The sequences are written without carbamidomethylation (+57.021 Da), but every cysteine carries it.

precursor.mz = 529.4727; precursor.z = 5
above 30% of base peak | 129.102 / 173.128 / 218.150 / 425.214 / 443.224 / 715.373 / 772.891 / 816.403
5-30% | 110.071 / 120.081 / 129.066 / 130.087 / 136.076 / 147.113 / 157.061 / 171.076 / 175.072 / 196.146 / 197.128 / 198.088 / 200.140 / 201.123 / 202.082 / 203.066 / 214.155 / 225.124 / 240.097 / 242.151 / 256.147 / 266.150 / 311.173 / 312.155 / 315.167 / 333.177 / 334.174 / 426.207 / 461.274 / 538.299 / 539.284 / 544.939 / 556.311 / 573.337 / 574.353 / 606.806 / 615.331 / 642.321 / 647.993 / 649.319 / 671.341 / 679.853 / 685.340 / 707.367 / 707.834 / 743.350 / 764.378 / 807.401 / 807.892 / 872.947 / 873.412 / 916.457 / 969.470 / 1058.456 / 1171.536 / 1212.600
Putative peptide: QISNLQQSISDAEQRGENALKDAK
Match probability: 99%
Mods: none | Calculated mass: 2642.3260 Da | Mass error: +0.4 ppm | Cleavages seen: 15 of 23 | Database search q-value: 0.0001 | Protein: Keratin, type II cytoskeletal 1 (KRT1, P04264) | Protein's organism: Homo sapiens
Interpreted peaks: y(1) = 147.113; y(2) = 218.150; y(3) = 333.177; y(4) = 461.274; y(5) = 574.353; y(11)^2 = 615.331; y(12)^2 = 679.853; y(13)^2 = 715.373; y(14)^2 = 772.891; y(15)^2 = 816.403; y(16)^2 = 872.947; y(17)^2 = 916.457; b(2) = 242.151; b(4) = 443.224; b(5) = 556.311; y(1)-18 = 129.102; y(1)-17 = 130.087; y(2)-18 = 200.140; y(2)-17 = 201.123; y(3)-18 = 315.167; y(12)-17^2 = 671.341; y(14)-17^2 = 764.378; y(15)-18^2 = 807.401; y(15)-17^2 = 807.892; b(2)-17 = 225.124; b(3)-18 = 311.173; b(3)-17 = 312.155; b(4)-18 = 425.214; b(4)-17 = 426.207; b(5)-18 = 538.299; b(5)-17 = 539.284; a(2) = 214.155; int SD-28 = 175.072; int SN = 202.082; int SD = 203.066

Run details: The material is from Homo sapiens. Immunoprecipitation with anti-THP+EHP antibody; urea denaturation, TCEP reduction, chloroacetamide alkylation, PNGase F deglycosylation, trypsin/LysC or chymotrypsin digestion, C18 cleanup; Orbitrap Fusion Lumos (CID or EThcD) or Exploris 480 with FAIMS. The sample: material: urine; method: Orbitrap Exploris 480, FAIMS 3 compensation voltages, 180 min gradient. Cleaved with trypsin. Spectra were acquired by HCD fragmentation.